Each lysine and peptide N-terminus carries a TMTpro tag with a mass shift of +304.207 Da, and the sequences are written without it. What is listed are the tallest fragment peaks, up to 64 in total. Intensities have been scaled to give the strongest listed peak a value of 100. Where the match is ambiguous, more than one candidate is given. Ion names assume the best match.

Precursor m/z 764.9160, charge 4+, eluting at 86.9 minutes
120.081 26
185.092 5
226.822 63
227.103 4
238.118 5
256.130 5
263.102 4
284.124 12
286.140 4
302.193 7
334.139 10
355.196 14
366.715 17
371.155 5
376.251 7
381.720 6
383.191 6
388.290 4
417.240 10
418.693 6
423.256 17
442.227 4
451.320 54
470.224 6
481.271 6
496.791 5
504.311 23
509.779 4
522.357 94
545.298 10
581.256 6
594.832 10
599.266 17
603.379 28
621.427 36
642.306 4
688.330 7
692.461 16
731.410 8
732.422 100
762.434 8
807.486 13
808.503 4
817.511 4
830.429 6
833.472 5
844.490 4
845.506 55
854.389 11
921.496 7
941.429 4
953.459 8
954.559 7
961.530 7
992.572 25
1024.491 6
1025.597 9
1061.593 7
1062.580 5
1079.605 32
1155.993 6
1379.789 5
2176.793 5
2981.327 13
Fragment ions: y1 at 451.320, y2 at 522.357, y3 at 621.427, y4 at 692.461, y5 at 807.486, y6 at 954.559, y7 at 1025.597, y11 at 1379.789, b1 at 376.251, b2 at 504.311, b3 at 603.379, b4 at 732.422, b5 at 845.506, b6 at 992.572, b7 at 1079.605, b7-H2O at 1061.593, b7-NH3 at 1062.580, a5 at 817.511, int(SP) at 185.092, int(PE) at 227.103, int(PSA-H2O) at 238.118, int(PSA) at 256.130, int(FD) at 263.102, int(PEG) at 284.124, int(EGV) at 286.140, int(AFD) at 334.139, int(PSAV) at 355.196, int(SPEG) at 371.155, int(PEGV) at 383.191, int(PEGVTD) at 599.266, imm(F) at 120.081
Peptide call: AQVEIFSPEGVTDPSAVAFDAVAK
How sure: high
Other possibilities: none close
Modified residues: only the fixed ones
Molecular formula: C126[13C]14H220N28[15N]4O43
Error: -0.5 ppm
Bonds covered: 15 of 23
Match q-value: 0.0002
Source protein: Signal recognition particle receptor FtsY (ftsY, Q6MNR5)
Residues the ladder does not order: P8-D13, P14-V17

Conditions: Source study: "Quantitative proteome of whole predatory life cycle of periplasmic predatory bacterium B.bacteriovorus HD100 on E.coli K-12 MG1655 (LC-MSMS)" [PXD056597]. The sample under study is from Bdellovibrio bacteriovorus HD100. enzyme=trypsin. Acquisition instrument: Orbitrap Fusion Lumos.